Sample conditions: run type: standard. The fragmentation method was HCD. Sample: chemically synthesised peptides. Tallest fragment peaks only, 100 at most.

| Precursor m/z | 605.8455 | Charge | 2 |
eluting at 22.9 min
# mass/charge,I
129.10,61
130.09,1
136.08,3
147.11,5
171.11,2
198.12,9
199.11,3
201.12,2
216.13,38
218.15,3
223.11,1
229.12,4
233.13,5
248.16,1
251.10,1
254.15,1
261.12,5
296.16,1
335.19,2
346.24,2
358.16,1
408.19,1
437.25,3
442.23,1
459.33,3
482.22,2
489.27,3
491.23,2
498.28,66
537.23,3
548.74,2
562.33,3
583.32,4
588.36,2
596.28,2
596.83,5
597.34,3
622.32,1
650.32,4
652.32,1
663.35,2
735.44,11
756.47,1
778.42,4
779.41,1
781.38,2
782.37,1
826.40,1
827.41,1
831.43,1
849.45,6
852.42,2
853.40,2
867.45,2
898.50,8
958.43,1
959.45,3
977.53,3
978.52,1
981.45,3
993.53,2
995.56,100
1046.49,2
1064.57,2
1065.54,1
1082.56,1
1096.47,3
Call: SKPYFELKAK - very strong, 99%
Assignments:
| m/z | ion |
|---|---|
| 129.10 | y1-H2O |
| 130.09 | y1-NH3 |
| 136.08 | Imm-Y |
| 147.11 | y1 |
| 198.12 | b2-H2O |
| 199.11 | b2-NH3 |
| 201.12 | y2-NH3 |
| 216.13 | b2 |
| 218.15 | y2 |
| 233.13 | internal PY-CO |
| 261.12 | internal PY |
| 296.16 | b3-NH3 |
| 346.24 | y3 |
| 408.19 | internal PYF |
| 459.33 | y4 |
| 489.27 | y8-H2O++ |
| 498.28 | y8++ |
| 562.33 | y9++ |
| 588.36 | y5 |
| 596.83 | precursor-H2O++ |
| 597.34 | precursor-NH3++ |
| 650.32 | internal PYFEL |
| 735.44 | y6 |
| 778.42 | internal PYFELK |
| 898.50 | y7 |
| 977.53 | y8-H2O |
| 978.52 | y8-NH3 |
| 993.53 | b8 |
| 995.56 | y8 |
| 1064.57 | b9 |